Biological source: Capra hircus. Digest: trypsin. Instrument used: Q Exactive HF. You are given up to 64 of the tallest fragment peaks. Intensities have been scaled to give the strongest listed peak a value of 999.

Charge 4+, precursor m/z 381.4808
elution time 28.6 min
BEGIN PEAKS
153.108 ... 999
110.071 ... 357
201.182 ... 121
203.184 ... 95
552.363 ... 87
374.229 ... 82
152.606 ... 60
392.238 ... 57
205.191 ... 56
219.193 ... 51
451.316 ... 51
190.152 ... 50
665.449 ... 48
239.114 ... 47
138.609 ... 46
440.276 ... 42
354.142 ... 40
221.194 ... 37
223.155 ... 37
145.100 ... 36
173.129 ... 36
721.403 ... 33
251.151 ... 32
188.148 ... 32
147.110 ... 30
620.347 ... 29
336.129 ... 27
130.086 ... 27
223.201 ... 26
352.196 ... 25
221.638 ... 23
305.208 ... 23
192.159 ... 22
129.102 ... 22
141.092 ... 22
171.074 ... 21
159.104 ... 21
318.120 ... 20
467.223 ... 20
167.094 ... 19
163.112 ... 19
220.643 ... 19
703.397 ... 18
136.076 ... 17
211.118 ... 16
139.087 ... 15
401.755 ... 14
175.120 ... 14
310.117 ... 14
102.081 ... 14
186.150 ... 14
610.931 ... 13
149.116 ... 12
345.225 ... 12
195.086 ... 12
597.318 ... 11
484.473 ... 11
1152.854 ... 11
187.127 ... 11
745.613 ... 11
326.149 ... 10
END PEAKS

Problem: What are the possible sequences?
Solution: (itraq8)-SLDTHITK(itraq8) - 99%

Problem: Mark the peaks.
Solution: 451.32 [y1], 552.36 [y2], 665.45 [y3], 401.76 [y4++], 392.24 [b1], 620.35 [b3], 721.40 [b4], 703.40 [b4-H2O], 352.20 [int. THI], 467.22 [int. LDTH], 110.07 [imm H]

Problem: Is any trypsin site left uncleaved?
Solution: The peptide contains none.

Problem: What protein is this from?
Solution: Tubulin--tyrosine ligase-like protein 12 SET-like domain-containing protein (A0A8C2NHQ5), residues 473 to 480 (shared; other genes: 4).

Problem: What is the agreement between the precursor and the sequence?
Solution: Theory gives m/z 381.4817; the error is then -2.3 ppm.

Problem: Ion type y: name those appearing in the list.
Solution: y1, y2, y3 and y4.